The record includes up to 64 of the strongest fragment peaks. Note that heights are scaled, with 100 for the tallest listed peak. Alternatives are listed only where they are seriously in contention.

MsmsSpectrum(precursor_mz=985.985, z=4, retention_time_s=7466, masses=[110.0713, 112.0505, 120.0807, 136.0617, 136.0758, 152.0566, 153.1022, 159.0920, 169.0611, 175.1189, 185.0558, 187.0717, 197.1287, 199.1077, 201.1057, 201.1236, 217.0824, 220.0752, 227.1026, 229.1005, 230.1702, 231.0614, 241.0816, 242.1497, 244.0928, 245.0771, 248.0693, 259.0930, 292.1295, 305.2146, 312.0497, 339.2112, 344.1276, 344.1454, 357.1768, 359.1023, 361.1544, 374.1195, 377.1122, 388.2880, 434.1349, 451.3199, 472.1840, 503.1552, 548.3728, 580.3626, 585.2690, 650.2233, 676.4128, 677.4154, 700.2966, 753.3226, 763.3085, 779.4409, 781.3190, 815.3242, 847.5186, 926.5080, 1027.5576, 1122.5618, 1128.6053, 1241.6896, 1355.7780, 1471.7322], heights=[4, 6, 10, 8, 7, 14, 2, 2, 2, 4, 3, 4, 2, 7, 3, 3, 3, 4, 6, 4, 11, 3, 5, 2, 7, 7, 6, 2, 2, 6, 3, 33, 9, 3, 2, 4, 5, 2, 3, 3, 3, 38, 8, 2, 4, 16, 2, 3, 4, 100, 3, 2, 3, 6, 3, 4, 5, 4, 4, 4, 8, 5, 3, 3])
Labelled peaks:
| m/z | ion |
|---|---|
| 120.08 | immonium F |
| 169.06 | int. EG-H2O |
| 187.07 | int. EG |
| 197.13 | int. PV |
| 199.11 | int. EP-CO |
| 201.11 | int. PM-CO |
| 201.12 | int. VT |
| 217.08 | int. SE |
| 220.08 | a2 |
| 227.10 | int. EP |
| 229.10 | int. PM |
| 231.06 | int. DD |
| 241.08 | int. EE-H2O |
| 242.15 | int. QL |
| 244.09 | int. DQ |
| 245.08 | int. DE |
| 248.07 | b2 |
| 259.09 | int. EE |
| 292.13 | int. GSF |
| 305.21 | intact tag |
| 339.21 | y3++ |
| 344.13 | int. PMD |
| 344.15 | int. LDD |
| 357.18 | int. DQL |
| 359.10 | b3-H2O |
| 374.12 | int. DEE |
| 377.11 | b3 |
| 434.13 | b4 |
| 451.32 | y1 |
| 472.18 | int. PMDQ |
| 503.16 | b5-H2O |
| 580.36 | y2 |
| 585.27 | int. PMDQL |
| 650.22 | b6-H2O |
| 677.42 | y3 |
| 700.30 | int. PMDQLD |
| 753.32 | a7 |
| 763.31 | b7-H2O |
| 781.32 | b7 |
| 847.52 | y5 |
Sequence: C(+57.02)SEGSFLLTTFPRPVTVEPMDQLDDEEGLPEK(+304.21) (confidence 90%)
Mods: carbamidomethylation on C1 and a TMTpro tag on K32; Monoisotopic mass: 3939.9083 Da; Backbone bonds with an ion: 8 of 31; Order not shown by the fragments: C1-S2, S5-L7, L8-E27, G28-L29

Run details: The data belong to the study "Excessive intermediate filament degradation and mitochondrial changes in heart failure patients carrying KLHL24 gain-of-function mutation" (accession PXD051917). The biological material was derived from Homo sapiens. Digest: trypsin. Recorded with HCD fragmentation (instrument: Orbitrap Exploris 480).